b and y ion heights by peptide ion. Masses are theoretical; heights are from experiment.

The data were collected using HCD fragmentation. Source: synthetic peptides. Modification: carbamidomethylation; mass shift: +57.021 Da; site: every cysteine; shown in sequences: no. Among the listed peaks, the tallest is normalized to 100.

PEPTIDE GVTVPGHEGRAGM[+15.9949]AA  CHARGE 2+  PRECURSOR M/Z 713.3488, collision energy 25
258.145 → 27 <b3>,
357.213 → 11 <b4>,
458.209 → 4 <y9++>,
535.246 → 100 <y11++>,
584.780 → 9 <y12++>,
633.306 → 4 <b13++>,
635.304 → 11 <y13++>,
668.825 → 8 <b14++>,
778.351 → 4 <y8>,
972.432 → 6 <y10>,
1069.484 → 96 <y11>

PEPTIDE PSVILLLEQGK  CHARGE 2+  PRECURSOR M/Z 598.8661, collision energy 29
147.113 → 9 <y1>,
185.092 → 57 <b2>,
204.134 → 16 <y2>,
284.160 → 75 <b3>,
332.193 → 19 <y3>,
397.245 → 43 <b4>,
461.235 → 30 <y4>,
510.329 → 20 <b5>,
574.320 → 42 <y5>,
623.413 → 11 <b6>,
687.404 → 65 <y6>,
800.488 → 100 <y7>,
913.572 → 72 <y8>,
1012.640 → 46 <y9>,
1099.672 → 39 <y10>

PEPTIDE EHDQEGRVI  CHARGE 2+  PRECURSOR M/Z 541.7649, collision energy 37
132.102 → 2 <y1>,
231.170 → 3 <y2>,
267.109 → 43 <b2>,
382.136 → 8 <b3>,
387.271 → 2 <y3>,
426.683 → 4 <b7++>,
444.293 → 32 <y4>,
476.218 → 4 <b8++>,
477.244 → 29 <y8++>,
510.194 → 2 <b4>,
573.336 → 23 <y5>,
701.394 → 51 <y6>,
816.421 → 100 <y7>,
953.480 → 2 <y8>

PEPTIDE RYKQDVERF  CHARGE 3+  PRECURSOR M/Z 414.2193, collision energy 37
166.086 → 8 <y1>,
224.637 → 5 <b3++>,
226.119 → 5 <y3++>,
275.653 → 1 <y4++>,
288.666 → 18 <b4++>,
320.172 → 100 <b2>,
322.187 → 42 <y2>,
346.180 → 13 <b5++>,
395.714 → 1 <b6++>,
448.267 → 74 <b3>,
451.230 → 80 <y3>,
460.235 → 1 <b7++>,
550.298 → 75 <y4>,
576.325 → 9 <b4>,
665.325 → 58 <y5>,
691.352 → 10 <b5>,
790.421 → 1 <b6>,
793.384 → 7 <y6>,
919.463 → 1 <b7>,
921.479 → 1 <y7>,
1084.542 → 1 <y8>

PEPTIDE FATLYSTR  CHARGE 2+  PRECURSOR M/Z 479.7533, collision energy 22
175.119 → 2 <y1>,
219.113 → 68 <b2>,
263.635 → 1 <y4++>,
276.167 → 3 <y2>,
320.160 → 27 <b3>,
363.199 → 24 <y3>,
370.701 → 20 <y6++>,
406.219 → 1 <y7++>,
433.245 → 5 <b4>,
526.262 → 93 <y4>,
596.308 → 2 <b5>,
639.346 → 36 <y5>,
683.340 → 1 <b6>,
740.394 → 100 <y6>,
811.431 → 16 <y7>

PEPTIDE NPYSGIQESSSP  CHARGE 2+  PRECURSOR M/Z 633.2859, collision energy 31
116.071 → 100 <y1>,
203.103 → 37 <y2>,
212.103 → 6 <b2>,
375.166 → 5 <b3>,
462.198 → 12 <b4>,
519.220 → 10 <b5>,
632.304 → 24 <b6>,
760.362 → 22 <b7>,
889.405 → 9 <b8>,
1063.469 → 98 <b10>

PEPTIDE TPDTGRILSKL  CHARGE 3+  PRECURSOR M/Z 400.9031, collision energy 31
132.102 → 45 <y1>,
199.108 → 18 <b2>,
260.197 → 32 <y2>,
314.135 → 11 <b3>,
347.229 → 23 <y3>,
393.763 → 6 <y7++>,
427.740 → 4 <b8++>,
444.287 → 52 <y8++>,
501.801 → 100 <y9++>,
550.327 → 42 <y10++>,
573.397 → 5 <y5>,
786.520 → 16 <y7>,
854.473 → 10 <b8>,
887.567 → 30 <y8>,
1002.594 → 40 <y9>

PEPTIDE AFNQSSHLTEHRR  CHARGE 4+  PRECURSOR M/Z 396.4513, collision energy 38
166.114 → 3 <y2++>,
175.119 → 100 <y1>,
219.113 → 12 <b2>,
234.643 → 57 <y3++>,
316.842 → 17 <y7+++>,
331.220 → 4 <y2>,
345.853 → 4 <y8+++>,
349.688 → 31 <y5++>,
406.230 → 61 <y6++>,
468.279 → 23 <y3>,
474.760 → 44 <y7++>,
518.276 → 44 <y8++>,
561.792 → 67 <y9++>,
625.821 → 10 <y10++>,
682.843 → 9 <y11++>,
698.369 → 10 <y5>,
811.453 → 4 <y6>

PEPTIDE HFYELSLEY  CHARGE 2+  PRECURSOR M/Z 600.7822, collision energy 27
182.081 → 100 <y1>,
285.135 → 10 <b2>,
311.124 → 14 <y2>,
345.666 → 2 <b5++>,
389.182 → 10 <b6++>,
424.208 → 3 <y3>,
445.724 → 2 <b7++>,
448.198 → 6 <b3>,
577.241 → 17 <b4>,
690.325 → 33 <b5>,
777.357 → 65 <b6>,
890.441 → 47 <b7>,
1019.483 → 72 <b8>